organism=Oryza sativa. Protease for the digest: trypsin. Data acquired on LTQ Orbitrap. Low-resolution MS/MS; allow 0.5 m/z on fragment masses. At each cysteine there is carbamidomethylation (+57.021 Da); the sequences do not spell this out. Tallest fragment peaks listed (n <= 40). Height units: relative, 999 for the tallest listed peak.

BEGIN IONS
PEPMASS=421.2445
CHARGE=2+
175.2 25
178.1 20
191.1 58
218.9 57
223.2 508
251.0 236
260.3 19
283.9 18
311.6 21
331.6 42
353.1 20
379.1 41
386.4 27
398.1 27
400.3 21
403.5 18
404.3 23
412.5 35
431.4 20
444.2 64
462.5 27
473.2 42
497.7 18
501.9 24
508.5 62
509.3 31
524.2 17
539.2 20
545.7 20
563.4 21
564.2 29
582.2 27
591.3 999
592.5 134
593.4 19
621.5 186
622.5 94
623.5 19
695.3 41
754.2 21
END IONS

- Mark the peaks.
  251.0 -> b2+, 398.1 -> b3+, 444.2 -> y4+, 564.2 -> b5-H2O+, 582.2 -> b5+, 591.3 -> y5+, 592.5 -> y5+ isotope, 695.3 -> b6+

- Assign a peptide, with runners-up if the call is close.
  SYFLAIK
Confidence: 99%

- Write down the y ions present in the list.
  y4 and y5.

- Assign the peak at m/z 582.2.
  m/z 582.2 = b5+; the first 5 residues (SYFLA), charge 1+.

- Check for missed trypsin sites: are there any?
  No missed sites.

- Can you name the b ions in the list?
  b2, b3, b5 and b6.